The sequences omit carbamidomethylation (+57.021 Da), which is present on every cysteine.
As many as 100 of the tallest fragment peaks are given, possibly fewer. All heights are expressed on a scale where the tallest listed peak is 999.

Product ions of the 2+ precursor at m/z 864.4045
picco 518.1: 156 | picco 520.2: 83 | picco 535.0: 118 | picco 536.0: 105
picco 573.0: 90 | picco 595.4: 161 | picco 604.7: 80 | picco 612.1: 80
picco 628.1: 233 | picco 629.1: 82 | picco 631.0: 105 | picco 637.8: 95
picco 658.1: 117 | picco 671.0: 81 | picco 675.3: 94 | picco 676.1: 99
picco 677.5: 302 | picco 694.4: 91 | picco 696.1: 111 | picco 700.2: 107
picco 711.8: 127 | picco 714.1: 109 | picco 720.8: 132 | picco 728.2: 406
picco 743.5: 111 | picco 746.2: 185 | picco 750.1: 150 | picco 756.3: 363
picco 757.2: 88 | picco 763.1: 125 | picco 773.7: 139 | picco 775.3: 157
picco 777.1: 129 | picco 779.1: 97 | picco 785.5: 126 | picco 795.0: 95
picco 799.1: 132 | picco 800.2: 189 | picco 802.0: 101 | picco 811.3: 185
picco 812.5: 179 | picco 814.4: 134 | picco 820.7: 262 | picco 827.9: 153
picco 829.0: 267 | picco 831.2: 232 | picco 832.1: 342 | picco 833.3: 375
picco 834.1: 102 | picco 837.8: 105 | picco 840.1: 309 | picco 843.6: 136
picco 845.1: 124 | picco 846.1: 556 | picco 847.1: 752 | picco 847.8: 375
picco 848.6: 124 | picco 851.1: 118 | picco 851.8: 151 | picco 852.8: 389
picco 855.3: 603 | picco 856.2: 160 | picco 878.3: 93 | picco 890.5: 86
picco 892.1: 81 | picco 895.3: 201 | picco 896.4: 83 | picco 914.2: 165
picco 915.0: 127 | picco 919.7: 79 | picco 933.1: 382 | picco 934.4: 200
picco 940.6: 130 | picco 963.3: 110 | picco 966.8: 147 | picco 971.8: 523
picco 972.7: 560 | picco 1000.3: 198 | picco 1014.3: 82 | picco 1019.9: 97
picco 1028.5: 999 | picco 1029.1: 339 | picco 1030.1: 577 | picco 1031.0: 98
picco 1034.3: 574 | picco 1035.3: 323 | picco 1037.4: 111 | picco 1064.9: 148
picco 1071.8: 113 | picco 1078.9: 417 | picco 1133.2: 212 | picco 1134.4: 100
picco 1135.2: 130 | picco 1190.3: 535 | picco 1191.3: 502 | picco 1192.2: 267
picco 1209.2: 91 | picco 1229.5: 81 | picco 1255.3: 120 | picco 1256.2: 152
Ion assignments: 628.1 is y6, 629.1 is y6 13C, 676.1 is b7-H2O, 677.5 is y13^2+, 775.3 is y7, 777.1 is b8-H2O or b16^2+, 832.1 is y8, 855.3 is p-H2O^2+, 933.1 is y9, 1034.3 is y10, 1035.3 is y10 13C, 1133.2 is y11, 1190.3 is y12, 1191.3 is y12 13C
Suggested sequence: GTDTYGVTTGFGATSHR (high)
Molecular formula: C73H110N22O27
Theoretical neutral mass: 1726.7911 Da
Matched intensity: 22%
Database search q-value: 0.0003
Order not fixed by the main ion series: G1-T4, G12-R17

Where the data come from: This one is from Ceratopteris richardii. The sample: run type: fraction series; material: frond extract; extract: native extract, size exclusion chromatography. Digestion of the proteins employed trypsin. Acquisition was done on Orbitrap Fusion. Low-resolution MS/MS; allow 0.5 m/z on fragment masses.